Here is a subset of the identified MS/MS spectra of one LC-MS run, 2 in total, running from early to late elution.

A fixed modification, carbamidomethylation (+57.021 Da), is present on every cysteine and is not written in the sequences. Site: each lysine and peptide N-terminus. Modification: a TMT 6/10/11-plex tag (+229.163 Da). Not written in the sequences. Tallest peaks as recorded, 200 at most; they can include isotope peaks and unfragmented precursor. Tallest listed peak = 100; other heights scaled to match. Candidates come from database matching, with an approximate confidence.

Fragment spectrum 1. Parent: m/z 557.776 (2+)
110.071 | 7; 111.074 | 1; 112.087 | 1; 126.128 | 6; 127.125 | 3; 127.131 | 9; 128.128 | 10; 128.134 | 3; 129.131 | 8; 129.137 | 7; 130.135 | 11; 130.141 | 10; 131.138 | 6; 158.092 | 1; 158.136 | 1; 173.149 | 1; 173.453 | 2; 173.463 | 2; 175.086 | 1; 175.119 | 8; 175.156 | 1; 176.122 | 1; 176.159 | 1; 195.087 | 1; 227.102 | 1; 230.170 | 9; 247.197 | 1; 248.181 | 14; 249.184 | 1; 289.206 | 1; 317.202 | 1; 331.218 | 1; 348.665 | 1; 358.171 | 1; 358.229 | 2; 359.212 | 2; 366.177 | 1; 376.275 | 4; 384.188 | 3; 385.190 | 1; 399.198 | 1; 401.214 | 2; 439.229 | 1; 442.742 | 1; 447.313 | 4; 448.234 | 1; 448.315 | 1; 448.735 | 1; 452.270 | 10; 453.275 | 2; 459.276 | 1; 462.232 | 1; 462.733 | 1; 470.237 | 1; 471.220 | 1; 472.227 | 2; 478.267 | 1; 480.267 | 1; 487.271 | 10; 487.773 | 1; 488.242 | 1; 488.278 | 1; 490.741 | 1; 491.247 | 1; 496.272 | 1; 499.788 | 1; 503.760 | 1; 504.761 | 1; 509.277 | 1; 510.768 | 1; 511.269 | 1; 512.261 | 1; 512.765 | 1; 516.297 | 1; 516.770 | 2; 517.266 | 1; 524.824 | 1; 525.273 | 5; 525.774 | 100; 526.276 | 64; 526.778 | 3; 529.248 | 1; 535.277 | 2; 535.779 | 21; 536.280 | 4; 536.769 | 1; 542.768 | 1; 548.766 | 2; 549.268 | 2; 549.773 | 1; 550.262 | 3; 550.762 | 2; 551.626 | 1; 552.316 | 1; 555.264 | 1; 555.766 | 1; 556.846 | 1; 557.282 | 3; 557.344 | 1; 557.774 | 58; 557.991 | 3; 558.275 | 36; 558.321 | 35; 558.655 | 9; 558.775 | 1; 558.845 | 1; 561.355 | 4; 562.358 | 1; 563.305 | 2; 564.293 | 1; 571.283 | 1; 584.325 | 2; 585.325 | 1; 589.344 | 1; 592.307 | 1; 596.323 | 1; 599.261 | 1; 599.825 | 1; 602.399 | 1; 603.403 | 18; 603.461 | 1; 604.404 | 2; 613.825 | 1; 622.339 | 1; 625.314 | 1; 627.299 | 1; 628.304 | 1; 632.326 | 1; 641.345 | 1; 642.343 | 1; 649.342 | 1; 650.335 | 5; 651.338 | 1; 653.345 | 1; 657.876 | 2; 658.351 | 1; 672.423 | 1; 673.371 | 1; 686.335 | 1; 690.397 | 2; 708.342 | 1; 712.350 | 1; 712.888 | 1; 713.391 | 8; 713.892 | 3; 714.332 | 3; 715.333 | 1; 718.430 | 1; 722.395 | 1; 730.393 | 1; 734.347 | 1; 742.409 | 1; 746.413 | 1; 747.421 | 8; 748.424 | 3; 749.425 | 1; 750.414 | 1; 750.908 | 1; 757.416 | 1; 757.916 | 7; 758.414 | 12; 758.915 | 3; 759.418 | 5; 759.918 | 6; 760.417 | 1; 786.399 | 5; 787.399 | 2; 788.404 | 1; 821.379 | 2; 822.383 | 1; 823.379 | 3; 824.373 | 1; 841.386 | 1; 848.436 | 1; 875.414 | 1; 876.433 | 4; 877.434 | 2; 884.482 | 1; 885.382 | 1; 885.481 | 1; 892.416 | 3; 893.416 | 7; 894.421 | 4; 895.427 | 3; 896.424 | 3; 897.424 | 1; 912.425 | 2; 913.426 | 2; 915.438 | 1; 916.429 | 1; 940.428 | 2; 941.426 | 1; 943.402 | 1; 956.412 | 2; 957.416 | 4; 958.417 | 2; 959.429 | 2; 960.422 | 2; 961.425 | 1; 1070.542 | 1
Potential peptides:
  SYM(+15.99)SPER, probability 90%
Explained intensity: 54% | Backbone bonds with an ion: 5 of 6 | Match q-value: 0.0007 | Observed mass: 1113.537 Da
Peak annotations: 175.12 -> y1 +R | 401.21 -> y3 +PE | 488.24 -> y4 +S | 317.20 -> b1 +S | 480.27 -> b2 +Y | 627.30 -> b3 +M(+15.99) | 714.33 -> b4 +S | 940.43 -> b6 +PE | 158.09 -> y1-NH3 | 384.19 -> y3-NH3 | 470.24 -> y4-H2O | 471.22 -> y4-NH3 | 571.28 -> y5-CH4SO | 734.35 -> y6-CH4SO | 563.31 -> b3-CH4SO | 650.34 -> b4-CH4SO | 876.43 -> b6-CH4SO | 289.21 -> a1 | 452.27 -> a2 | 686.34 -> a4 | 525.77 -> parent-CH4SO^2 | 548.77 -> parent-H2O^2 | 557.77 -> parent^2 | 112.09 -> imm R-NH3 | 230.17 -> intact tag | 126.13 -> tag reporter | 127.13 -> tag reporter | 127.13 -> tag reporter | 128.13 -> tag reporter | 128.13 -> tag reporter | 129.13 -> tag reporter | 129.14 -> tag reporter | 130.14 -> tag reporter | 130.14 -> tag reporter | 131.14 -> tag reporter | 176.12 -> y1 M+1 | 385.19 -> y3-NH3 M+1 | 453.28 -> a2 M+1 | 526.28 -> parent-CH4SO^2 M+1 | 526.78 -> parent-CH4SO^2 M+2 | 549.27 -> parent-H2O^2 M+1 | 549.77 -> parent-H2O^2 M+2 | 558.28 -> parent^2 M+1 | 558.78 -> parent^2 M+2 | 628.30 -> b3 M+1 | 651.34 -> b4-CH4SO M+1 | 715.33 -> b4 M+1 | 877.43 -> b6-CH4SO M+1 | 941.43 -> b6 M+1

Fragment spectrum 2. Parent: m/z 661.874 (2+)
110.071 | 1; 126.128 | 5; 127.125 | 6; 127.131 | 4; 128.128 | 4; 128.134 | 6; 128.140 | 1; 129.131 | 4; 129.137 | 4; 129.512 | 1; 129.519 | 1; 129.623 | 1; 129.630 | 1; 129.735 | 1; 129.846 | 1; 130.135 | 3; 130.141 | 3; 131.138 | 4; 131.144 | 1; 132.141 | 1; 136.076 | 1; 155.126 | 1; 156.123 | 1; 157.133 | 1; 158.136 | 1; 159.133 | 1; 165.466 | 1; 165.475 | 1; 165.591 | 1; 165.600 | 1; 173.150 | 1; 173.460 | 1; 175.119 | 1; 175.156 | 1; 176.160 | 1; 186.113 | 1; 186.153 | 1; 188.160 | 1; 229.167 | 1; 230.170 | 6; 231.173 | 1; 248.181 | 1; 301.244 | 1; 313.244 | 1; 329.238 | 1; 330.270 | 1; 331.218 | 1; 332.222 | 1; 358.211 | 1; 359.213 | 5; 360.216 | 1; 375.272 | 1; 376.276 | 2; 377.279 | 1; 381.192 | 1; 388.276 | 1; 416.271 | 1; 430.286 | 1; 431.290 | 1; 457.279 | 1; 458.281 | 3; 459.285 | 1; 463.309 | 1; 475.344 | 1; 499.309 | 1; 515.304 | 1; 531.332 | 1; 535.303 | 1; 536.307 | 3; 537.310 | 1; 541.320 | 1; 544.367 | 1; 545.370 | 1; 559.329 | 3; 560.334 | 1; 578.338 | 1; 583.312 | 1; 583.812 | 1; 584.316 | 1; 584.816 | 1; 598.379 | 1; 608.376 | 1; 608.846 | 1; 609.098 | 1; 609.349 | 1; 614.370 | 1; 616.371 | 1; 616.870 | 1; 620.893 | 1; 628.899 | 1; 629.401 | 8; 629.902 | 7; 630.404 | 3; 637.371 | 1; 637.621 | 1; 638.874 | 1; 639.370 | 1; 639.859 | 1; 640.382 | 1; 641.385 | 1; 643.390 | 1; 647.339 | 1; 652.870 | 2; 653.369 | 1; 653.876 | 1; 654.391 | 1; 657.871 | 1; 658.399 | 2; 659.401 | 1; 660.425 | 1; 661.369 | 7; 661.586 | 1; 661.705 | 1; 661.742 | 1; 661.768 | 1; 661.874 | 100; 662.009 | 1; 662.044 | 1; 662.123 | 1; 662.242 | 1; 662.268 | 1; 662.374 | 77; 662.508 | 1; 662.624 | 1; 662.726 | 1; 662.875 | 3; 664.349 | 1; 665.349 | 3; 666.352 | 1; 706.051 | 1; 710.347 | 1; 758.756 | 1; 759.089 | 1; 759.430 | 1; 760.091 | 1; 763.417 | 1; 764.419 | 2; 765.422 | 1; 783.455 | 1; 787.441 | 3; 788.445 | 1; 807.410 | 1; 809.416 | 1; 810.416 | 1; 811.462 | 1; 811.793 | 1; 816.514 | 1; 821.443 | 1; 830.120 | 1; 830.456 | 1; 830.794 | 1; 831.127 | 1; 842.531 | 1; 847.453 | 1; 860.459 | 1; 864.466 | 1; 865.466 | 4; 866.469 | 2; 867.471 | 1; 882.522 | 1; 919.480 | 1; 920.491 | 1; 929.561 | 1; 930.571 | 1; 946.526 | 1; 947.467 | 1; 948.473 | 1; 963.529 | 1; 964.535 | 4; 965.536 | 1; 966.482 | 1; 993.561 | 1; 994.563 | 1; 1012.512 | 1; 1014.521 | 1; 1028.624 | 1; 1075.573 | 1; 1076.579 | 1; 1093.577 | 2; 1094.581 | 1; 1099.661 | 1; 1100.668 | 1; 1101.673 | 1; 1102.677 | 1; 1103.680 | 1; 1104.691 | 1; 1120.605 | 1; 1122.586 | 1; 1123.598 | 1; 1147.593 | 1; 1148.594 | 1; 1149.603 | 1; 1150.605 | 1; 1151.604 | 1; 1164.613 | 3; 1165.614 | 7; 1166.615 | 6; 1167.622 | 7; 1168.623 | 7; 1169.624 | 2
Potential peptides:
  EVTVECK, probability 99%
Explained intensity: 55% | Backbone bonds with an ion: 6 of 6 | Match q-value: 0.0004 | Observed mass: 1321.733 Da
Peak annotations: 376.28 -> y1 +K | 536.31 -> y2 +C | 665.35 -> y3 +E | 764.42 -> y4 +V | 865.47 -> y5 +T | 964.54 -> y6 +V | 359.21 -> b1 +E | 458.28 -> b2 +V | 559.33 -> b3 +T | 658.40 -> b4 +V | 787.44 -> b5 +E | 947.47 -> b6 +C | 647.34 -> y3-H2O | 847.45 -> y5-H2O | 946.53 -> y6-H2O | 541.32 -> b3-H2O | 640.38 -> b4-H2O | 331.22 -> a1 | 430.29 -> a2 | 531.33 -> a3 | 630.40 -> a4 | 919.48 -> a6 | 652.87 -> parent-H2O^2 | 661.87 -> parent^2 | 230.17 -> intact tag | 126.13 -> tag reporter | 127.13 -> tag reporter | 127.13 -> tag reporter | 128.13 -> tag reporter | 128.13 -> tag reporter | 128.14 -> tag reporter | 129.13 -> tag reporter | 129.14 -> tag reporter | 130.14 -> tag reporter | 130.14 -> tag reporter | 131.14 -> tag reporter | 131.14 -> tag reporter | 132.14 -> tag reporter M+1 | 231.17 -> intact tag M+1 | 332.22 -> a1 M+1 | 360.22 -> b1 M+1 | 377.28 -> y1 M+1 | 431.29 -> a2 M+1 | 459.29 -> b2 M+1 | 537.31 -> y2 M+1 | 560.33 -> b3 M+1 | 641.39 -> b4-H2O M+1 | 653.37 -> parent-H2O^2 M+1 | 653.88 -> parent-H2O^2 M+2 | 659.40 -> b4 M+1 | 666.35 -> y3 M+1 | 765.42 -> y4 M+1 | 788.45 -> b5 M+1 | 866.47 -> y5 M+1 | 867.47 -> y5 M+2 | 920.49 -> a6 M+1 | 948.47 -> b6 M+1 | 965.54 -> y6 M+1

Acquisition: The sample was obtained from Homo sapiens. Recorded for this sample: material: sperm from semen; clinical group: normal. Peptides were produced with trypsin as the protease. Acquisition details: instrument Orbitrap Fusion, fragmentation HCD.